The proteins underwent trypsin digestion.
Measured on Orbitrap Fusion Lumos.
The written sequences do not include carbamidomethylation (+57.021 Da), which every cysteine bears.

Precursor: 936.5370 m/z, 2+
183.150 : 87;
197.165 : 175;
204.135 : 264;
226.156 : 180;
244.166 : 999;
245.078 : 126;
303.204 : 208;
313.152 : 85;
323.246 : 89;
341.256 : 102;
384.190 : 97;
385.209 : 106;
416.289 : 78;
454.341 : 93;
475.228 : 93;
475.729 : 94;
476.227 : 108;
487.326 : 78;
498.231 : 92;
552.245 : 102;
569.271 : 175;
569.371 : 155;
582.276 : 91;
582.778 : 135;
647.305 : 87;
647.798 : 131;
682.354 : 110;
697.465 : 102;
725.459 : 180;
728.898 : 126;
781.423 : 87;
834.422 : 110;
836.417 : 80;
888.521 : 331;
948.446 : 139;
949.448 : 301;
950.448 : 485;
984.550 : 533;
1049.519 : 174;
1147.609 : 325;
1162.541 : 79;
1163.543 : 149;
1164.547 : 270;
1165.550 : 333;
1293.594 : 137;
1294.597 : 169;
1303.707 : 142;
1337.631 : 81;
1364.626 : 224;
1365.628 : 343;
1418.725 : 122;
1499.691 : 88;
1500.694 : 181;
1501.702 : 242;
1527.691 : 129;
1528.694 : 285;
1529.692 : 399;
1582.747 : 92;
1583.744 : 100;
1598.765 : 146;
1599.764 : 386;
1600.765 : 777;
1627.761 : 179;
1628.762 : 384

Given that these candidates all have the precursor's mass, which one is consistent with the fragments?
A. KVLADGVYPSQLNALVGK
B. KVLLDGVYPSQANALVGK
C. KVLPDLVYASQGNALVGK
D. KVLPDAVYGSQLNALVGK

B, i.e. KVLLDGVYPSQANALVGK.

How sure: secure
Ions assigned: 204.135 = y2 | 303.204 = y3 | 313.152 = internal PSQ | 323.246 = b3-H2O | 341.256 = b3 | 384.190 = internal PSQA | 385.209 = internal LDGV | 416.289 = y4 | 454.341 = b4 | 487.326 = y5 | 498.231 = internal PSQAN | 569.271 = internal PSQANA | 569.371 = b5 | 697.465 = a7 | 725.459 = b7 | 728.898 = b14++ | 888.521 = b8 | 984.550 = y10 | 1147.609 = y11 | 1303.707 = y13 | 1418.725 = y14